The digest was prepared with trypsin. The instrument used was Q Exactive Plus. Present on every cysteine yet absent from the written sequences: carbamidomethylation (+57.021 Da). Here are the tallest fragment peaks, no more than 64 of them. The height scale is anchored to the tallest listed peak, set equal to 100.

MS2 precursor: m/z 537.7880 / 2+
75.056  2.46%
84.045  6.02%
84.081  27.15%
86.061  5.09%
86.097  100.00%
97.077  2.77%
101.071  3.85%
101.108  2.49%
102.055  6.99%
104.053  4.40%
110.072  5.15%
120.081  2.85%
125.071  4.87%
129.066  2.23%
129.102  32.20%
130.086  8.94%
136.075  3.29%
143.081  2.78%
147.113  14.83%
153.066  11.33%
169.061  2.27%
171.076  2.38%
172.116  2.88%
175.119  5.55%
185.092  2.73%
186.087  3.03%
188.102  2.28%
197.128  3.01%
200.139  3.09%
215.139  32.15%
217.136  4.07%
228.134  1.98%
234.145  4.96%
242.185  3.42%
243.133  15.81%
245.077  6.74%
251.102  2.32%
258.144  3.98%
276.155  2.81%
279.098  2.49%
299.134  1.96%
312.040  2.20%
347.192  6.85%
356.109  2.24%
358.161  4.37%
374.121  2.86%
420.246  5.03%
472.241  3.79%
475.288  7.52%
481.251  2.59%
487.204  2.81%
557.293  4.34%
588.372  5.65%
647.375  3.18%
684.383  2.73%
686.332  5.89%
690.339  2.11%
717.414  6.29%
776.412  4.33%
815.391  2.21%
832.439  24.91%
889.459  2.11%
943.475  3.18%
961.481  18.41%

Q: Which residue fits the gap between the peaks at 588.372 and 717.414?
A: The gap is 129.042, which matches glutamate (E), residue mass 129.043.

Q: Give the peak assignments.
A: y1+ +K at 147.113; y2+ +E at 276.155; y3+ +A at 347.192; y4+ +K at 475.288; y5+ +L at 588.372; y6+ +E at 717.414; y7+ +D at 832.439; y8+ +E at 961.481; b2+ +IE at 243.133; b3+ +D at 358.161; b4+ +E at 487.204; y1-H2O+ at 129.102; y1-NH3+ at 130.086; y2-H2O+ at 258.144; y8-H2O+ at 943.475; y8-H2O++ at 472.241; a2+ at 215.139; int. KA at 200.139; int. LK at 242.185; int. ED at 245.077; int. EDE-H2O at 356.109; int. EDE at 374.121; imm E-H2O at 84.045; imm K-NH3 at 84.081; imm L/I at 86.097; imm K at 101.108; imm E at 102.055

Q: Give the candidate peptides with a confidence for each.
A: {"IEDELKAEK": "high"}

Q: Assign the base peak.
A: That peak, m/z 86.097, is imm L/I: the immonium ion of leucine or isoleucine.